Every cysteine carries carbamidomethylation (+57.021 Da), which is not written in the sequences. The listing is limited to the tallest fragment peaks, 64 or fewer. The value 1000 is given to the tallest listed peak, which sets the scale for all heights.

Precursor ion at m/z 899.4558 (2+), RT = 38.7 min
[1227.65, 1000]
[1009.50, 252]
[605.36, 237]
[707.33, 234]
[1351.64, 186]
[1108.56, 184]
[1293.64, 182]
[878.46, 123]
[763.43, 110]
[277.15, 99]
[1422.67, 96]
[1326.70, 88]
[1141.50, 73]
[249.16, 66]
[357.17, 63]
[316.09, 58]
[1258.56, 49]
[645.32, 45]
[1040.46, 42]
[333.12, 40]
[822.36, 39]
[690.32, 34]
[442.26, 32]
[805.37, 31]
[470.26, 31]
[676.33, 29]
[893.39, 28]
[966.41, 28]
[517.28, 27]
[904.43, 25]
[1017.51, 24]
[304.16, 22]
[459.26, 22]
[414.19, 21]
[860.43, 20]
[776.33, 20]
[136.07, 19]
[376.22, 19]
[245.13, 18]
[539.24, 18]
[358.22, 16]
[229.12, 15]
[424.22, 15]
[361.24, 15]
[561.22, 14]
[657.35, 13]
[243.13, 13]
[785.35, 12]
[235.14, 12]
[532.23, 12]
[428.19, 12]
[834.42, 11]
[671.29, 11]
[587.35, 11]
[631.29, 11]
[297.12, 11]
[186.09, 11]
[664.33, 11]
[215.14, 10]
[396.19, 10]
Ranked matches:
* IYVEGQVMN(+0.98)GTPFITK (99%)
Chemical formula: C82H128N18O25S
Monoisotopic mass: 1796.9019 Da
Error: -2.7 ppm
Intensity explained: 34%
Bonds covered: 9 of 15
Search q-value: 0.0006
From protein: phosphoglycerate dehydrogenase (A6XGS4)
Stretches of unproven order: I1-Y2, G5-Q6, G10-T11, P12-F13, I14-K16
Peaks accounted for: 136.07 -> Imm-Y; 249.16 -> a2; 277.15 -> b2; 361.24 -> y3; 376.22 -> b3; 414.19 -> internal-VEGQ; 459.26 -> internal-TPFI; 587.35 -> y5-H2O; 605.36 -> y5; 763.43 -> y7; 878.46 -> y8; 1009.50 -> y9; 1108.56 -> y10; 1293.64 -> y12

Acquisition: Organism(s): Polytomella sp. SAG 198.80. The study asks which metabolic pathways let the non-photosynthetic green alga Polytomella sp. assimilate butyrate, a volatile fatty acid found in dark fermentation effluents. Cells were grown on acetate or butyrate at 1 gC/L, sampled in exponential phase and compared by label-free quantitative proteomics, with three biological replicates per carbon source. The sample: strain: SAG 198.80; material: cells; medium: HAP medium with acetate (1 gC/L); time: exponential growth phase. The enzyme used for digestion was trypsin. MS used: Q Exactive HF.